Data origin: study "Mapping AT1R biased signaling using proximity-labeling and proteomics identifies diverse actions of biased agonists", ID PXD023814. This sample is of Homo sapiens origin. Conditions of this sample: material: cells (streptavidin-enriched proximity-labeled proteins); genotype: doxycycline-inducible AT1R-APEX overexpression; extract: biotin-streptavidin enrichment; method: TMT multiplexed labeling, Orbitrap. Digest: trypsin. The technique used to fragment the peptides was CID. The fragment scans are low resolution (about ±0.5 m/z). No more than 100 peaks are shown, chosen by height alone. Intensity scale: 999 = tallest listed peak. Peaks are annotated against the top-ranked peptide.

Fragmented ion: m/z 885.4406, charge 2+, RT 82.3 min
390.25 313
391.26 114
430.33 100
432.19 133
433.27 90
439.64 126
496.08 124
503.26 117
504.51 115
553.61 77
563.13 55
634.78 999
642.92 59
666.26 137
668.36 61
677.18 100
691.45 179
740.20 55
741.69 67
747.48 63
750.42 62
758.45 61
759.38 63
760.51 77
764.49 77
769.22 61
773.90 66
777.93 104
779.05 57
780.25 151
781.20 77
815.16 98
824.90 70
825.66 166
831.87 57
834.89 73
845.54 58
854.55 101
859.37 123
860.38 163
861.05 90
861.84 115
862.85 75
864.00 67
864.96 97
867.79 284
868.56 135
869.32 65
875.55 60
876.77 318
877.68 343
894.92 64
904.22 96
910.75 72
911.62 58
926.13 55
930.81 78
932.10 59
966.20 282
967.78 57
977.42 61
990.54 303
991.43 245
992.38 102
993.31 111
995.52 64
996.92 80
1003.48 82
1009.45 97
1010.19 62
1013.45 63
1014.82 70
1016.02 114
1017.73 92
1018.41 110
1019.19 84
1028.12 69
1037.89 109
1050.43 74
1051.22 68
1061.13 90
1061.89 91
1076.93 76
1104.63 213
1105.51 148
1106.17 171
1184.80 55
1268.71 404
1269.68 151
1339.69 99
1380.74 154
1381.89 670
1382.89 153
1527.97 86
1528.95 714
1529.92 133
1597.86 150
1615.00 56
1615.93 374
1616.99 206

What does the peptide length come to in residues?
The peptide is 13 residues long.

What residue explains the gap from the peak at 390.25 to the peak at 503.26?
gap=113.01; residue=leucine or isoleucine (L/I); residue mass=113.08

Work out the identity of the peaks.
precursor-18^2 (876.77), y3 (390.25), b7 (990.54), b7 13C (991.43), b8 (1104.63), b6-17 (860.38), b10 (1380.74), b12-17 (1597.86), b8 13C (1105.51), y5 (666.26), b2 (432.19), b6-18 (859.37), y4 (503.26), y3 13C (391.26), b5-18 (760.51), a5 (750.42), y7-18 (875.55)

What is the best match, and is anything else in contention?
(+229.16)-SDMNTVLNYIFSH [99%]

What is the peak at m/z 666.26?
m/z 666.26: y5, the last 5 residues (YIFSH), charge 1+.

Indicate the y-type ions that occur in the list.
y3, y4 and y5.

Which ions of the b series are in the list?
b2, b7, b8 and b10.